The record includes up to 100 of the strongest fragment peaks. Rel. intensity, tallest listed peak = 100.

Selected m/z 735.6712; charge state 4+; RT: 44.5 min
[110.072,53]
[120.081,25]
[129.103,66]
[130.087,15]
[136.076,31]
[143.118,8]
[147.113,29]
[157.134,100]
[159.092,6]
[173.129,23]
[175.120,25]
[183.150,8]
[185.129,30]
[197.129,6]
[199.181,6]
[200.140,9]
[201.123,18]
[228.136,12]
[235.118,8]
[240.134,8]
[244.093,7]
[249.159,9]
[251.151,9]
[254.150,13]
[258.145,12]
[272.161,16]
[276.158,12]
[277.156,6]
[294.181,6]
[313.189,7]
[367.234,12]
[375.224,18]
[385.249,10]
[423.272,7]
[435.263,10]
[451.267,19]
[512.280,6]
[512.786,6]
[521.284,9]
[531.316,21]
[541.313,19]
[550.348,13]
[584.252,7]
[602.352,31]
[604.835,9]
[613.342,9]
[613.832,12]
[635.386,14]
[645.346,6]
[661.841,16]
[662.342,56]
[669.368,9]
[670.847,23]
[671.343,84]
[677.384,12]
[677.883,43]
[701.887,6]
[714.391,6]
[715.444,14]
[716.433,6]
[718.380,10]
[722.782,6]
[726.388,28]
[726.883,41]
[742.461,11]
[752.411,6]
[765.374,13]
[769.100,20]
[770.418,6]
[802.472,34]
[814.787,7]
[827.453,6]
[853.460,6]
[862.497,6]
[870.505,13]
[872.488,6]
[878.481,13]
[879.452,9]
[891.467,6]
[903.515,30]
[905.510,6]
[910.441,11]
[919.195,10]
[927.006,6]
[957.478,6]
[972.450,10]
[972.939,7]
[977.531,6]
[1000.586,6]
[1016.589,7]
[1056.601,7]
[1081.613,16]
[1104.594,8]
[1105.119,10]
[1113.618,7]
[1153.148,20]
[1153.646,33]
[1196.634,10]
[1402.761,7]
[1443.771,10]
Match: ALSLIHPPVQKPSKPSENLTSLAGVVEK
Assignment confidence: firm
Modified residues: none
Monoisotopic mass: 2938.6492 Da
Precursor error: +2.2 ppm
Share of listed intensity explained: 45%
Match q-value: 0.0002
Precursor neutral mass: 2938.656 Da
Order not fixed by the main ion series: A1-L2, P7-K11, P12-K14, P15-E17, G24-V25
Annotated peaks: 157.13 [a(2)]; 129.10 [y(1)-H2O]; 110.07 [imm. H]; 802.47 [y(8)]; 1153.65 [y(22)²⁺ 13C]; 602.35 [y(6)]; 185.13 [b(2)]; 903.52 [y(9)]; 147.11 [y(1)]; 531.32 [y(5)]; 769.10 [y(22)³⁺]; 1153.15 [y(22)²⁺]; 451.27 [internal SLIH]; 375.22 [y(3)]; 272.16 [b(3)]; 130.09 [y(1)-NH3]; 635.39 [b(6)]; 715.44 [y(7)]; 254.15 [b(3)-H2O]; 878.48 [y(17)²⁺]; 258.15 [y(2)-H2O]; 276.16 [y(2)]; 228.14 [internal AGV]; 367.23 [b(4)-H2O]; 385.25 [b(4)]; 919.20 [y(26)³⁺]; 1443.77 [y(14)]; 1016.59 [y(10)]; 1113.62 [y(11)-NH3]; 313.19 [internal KPS]; 814.79 [y(23)³⁺]; 905.51 [b(17)²⁺]; 294.18 [internal PPV]

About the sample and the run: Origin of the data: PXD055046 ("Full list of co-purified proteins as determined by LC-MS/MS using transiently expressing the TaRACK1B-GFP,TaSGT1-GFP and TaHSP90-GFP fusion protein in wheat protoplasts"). This sample is of Triticum aestivum origin. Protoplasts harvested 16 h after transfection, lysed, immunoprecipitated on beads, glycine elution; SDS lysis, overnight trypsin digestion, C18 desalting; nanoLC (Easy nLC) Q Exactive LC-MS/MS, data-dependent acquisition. Sample details: material: protoplasts; genotype: transient expression of TaSGT1-GFP; treatment: bait TaSGT1-GFP; time: 16 h after transfection; extract: immunoprecipitation eluate. Cleaved with trypsin. Fragmentation was done with HCD.